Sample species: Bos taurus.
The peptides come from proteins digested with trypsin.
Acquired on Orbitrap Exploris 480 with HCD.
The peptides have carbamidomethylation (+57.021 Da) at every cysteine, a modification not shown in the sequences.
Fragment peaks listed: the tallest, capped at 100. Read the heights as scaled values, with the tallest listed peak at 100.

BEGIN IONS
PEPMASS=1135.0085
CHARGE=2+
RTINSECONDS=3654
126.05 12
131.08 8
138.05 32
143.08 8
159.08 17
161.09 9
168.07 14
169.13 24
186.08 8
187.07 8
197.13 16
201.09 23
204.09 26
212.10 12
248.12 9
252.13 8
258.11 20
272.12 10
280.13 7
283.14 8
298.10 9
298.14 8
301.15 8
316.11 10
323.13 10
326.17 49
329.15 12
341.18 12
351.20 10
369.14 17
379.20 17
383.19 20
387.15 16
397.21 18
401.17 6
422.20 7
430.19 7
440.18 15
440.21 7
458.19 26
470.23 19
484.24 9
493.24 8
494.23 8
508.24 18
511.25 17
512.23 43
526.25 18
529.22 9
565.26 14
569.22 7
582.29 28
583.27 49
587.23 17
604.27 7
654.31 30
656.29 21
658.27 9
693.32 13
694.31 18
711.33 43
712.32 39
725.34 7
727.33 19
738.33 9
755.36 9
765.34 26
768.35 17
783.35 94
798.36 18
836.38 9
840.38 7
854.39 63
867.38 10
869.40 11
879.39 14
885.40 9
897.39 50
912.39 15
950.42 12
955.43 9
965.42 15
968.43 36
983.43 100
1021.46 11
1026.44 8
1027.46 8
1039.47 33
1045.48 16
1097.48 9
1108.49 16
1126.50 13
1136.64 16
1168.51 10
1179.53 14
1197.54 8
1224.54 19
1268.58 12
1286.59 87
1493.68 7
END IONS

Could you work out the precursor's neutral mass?
2268.002 Da, i.e. (m/z − 1.00728) × 2.

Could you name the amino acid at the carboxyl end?
Alanine, written A.

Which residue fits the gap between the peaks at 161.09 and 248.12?
Spacing 87.03 -> serine (S), residue mass 87.03.

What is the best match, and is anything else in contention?
1. EAPVEGEAAEPGSPTAAEGEAASAA: 99%

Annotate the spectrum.
143.08 [y2-H2O], 161.09 [y2], 201.09 [b2], 248.12 [y3], 258.11 [int GEA], 272.12 [int EAA], 280.13 [b3-H2O], 298.10 [int EGE-H2O], 298.14 [b3], 301.15 [y4-H2O], 316.11 [int EGE], 326.17 [int PVE], 329.15 [int GEAA], 341.18 [int PTAA], 379.20 [b4-H2O], 383.19 [int PVEG], 387.15 [int EGEA], 397.21 [b4], 401.17 [int EAAE], 440.21 [int PGSPT], 470.23 [int PTAAE], 508.24 [b5-H2O], 511.25 [int PGSPTA], 512.23 [int PVEGE], 526.25 [b5], 565.26 [b6-H2O], 583.27 [b6], 694.31 [b7-H2O], 712.32 [b7], 755.36 [a8], 765.34 [b8-H2O], 783.35 [b8], 836.38 [b9-H2O], 854.39 [b9], 955.43 [a10], 965.42 [b10-H2O], 983.43 [b10], 1045.48 [y12], 1126.50 [p-NH3++], 1224.54 [b13], 1268.58 [y15-H2O], 1286.59 [y15], 1493.68 [b16]

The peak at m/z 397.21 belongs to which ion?
m/z 397.21 is due to b4, that is, the first 4 residues (EAPV), charge 1+.

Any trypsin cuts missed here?
No missed sites.

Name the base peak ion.
That's b10 at m/z 983.43, in other words the first 10 residues (EAPVEGEAAE), charge 1+.

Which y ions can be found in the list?
y2, y3, y12 and y15.